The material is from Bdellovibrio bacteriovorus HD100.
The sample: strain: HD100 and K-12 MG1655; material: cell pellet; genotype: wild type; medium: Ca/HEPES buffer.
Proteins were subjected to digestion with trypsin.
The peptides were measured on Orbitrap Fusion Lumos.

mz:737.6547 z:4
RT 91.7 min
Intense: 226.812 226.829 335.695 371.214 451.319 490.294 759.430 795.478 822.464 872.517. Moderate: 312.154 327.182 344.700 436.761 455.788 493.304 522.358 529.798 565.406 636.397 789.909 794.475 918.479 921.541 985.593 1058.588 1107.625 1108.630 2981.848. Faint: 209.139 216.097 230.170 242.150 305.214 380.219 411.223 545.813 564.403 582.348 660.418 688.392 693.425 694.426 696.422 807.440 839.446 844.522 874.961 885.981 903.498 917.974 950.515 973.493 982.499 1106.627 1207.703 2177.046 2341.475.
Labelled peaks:
305.214,cleaved tag
451.319,y1+
490.294,b2+
522.358,y2+
529.798,y7++
636.397,y3+
688.392,b4+
759.430,b5+
822.464,y5+
844.522,a6+
872.517,b6+
885.981,y14-CH4SO++
917.974,y14++
918.479,y14++ isotope
921.541,y6+
973.493,y15-NH3++
985.593,b7+
1058.588,y7+
Top hit: [TMTpro]-ANPTALLQSAVM[Oxidation]MLQHVGENAK[TMTpro] (50%) or [TMTpro]-ANPTALLQSAVMM[Oxidation]LQHVGENAK[TMTpro] (45%)
The site of the modification is ambiguous.
Protein match: 3-isopropylmalate dehydrogenase (leuB, Q6MNJ0)
Position in protein: 271-292
Protein's organism: Bdellovibrio bacteriovorus
Observed mass: 2946.590 Da